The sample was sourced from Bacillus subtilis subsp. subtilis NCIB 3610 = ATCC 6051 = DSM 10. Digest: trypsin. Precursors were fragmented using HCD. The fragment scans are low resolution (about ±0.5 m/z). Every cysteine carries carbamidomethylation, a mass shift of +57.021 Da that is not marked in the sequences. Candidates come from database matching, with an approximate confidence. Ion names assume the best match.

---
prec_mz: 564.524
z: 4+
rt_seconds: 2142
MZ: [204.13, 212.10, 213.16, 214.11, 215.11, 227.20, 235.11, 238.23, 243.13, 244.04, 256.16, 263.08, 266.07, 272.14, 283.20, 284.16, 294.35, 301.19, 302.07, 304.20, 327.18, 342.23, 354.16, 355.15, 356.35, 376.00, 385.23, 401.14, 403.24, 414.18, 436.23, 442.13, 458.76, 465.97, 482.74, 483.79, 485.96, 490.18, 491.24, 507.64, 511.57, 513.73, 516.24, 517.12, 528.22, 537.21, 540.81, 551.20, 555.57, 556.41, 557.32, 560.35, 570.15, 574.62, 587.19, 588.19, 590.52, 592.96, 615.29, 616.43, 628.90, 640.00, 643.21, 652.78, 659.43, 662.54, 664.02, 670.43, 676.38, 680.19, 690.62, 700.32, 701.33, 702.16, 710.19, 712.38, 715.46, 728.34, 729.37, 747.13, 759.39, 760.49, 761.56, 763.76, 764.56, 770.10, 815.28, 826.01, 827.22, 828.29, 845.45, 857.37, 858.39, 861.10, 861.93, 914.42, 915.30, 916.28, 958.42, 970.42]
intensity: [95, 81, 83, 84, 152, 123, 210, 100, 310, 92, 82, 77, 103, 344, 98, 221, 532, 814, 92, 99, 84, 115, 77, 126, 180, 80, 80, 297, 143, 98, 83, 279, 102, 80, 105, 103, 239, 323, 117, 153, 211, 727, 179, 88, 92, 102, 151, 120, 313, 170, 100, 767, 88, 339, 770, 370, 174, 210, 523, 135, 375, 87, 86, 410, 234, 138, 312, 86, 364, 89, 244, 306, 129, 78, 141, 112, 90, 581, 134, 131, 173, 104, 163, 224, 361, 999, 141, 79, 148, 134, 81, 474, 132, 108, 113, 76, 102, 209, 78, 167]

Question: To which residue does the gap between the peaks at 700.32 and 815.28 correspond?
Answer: The match is aspartate (D): gap 114.96, residue mass 115.03.

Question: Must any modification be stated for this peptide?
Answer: No modification to report.

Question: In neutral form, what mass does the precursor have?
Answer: First m/z − 1.00728, then × 4: 2254.067 Da.

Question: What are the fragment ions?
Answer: 304.20 [y2], 490.18 [y3], 587.19 [y4], 294.35 [y4++], 700.32 [y5], 815.28 [y6], 914.42 [y7], 690.62 [y11++], 763.76 [y12++], 555.57 [y13+++], 861.10 [y14++], 628.90 [y15+++], 301.19 [b3], 212.10 [b2-H2O], 354.16 [b4-H2O], 826.01 [b15-H2O++], 560.35 [precursor-H2O++++], 491.24 [y3 isotope], 588.19 [y4 isotope], 701.33 [y5 isotope]

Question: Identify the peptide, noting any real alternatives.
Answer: QTAAYGHFGRHDVDLPWER
Est. probability: 99%

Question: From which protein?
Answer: S-adenosylmethionine synthase (metK, P54419), residues 368 to 386.

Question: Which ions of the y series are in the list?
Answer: y2, y3, y4, y5, y6, y7, y11, y12, y13, y14 and y15.

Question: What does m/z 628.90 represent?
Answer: m/z 628.90 is due to y15+++, that is, the last 15 residues (YGHFGRHDVDLPWER), charge 3+.

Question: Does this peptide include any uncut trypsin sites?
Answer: Number missed: 1, directly after R10.